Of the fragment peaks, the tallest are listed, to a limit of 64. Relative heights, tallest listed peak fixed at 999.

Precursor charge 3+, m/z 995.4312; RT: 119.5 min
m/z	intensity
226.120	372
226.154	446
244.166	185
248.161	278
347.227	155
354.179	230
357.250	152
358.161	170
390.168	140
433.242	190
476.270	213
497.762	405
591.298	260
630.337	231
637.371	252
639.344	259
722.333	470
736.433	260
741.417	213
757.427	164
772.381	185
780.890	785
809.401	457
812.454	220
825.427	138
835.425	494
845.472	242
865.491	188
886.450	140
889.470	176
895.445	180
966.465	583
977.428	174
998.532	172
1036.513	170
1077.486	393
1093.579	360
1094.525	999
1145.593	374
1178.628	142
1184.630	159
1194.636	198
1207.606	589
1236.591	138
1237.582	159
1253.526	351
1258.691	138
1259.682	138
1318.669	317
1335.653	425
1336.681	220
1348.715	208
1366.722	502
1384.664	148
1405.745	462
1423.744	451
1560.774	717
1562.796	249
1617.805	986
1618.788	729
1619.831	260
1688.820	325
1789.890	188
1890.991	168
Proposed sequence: QEEEALLSEMDVTGQAFEDMQEQNGR - 0.60; else another sequence or form - 0.40
Precursor neutral mass: 2983.272 Da
Fragment annotation: 977.428 is y8 | 1253.526 is y10
Further peaks fit a co-eluting peptide: GSPKPAVVEEVTTAGPQQIQMLMDEVTK/3 at m/z 995.17, with 248.161 is y2 | 347.227 is y3 | 476.270 is y4 | 591.298 is y5 | 637.371 is b7 | 736.433 is b8 | 835.425 is y7 | 966.465 is y8 | 1094.525 is y9 | 1194.636 is b12 | 1207.606 is y10 | 1366.722 is b14 | 1423.744 is b15 | 1560.774 is y13 | 1617.805 is y14 | 1789.890 is y16

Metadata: The sample analysed here came from Cricetulus griseus. Sample details: strain: CHO-K1 (monoclonal antibody producing); material: cells; medium: SFM-II; treatment: 37 °C (no shift). Enzymatic digestion was performed using trypsin. Recorded with HCD fragmentation (instrument: Orbitrap Eclipse).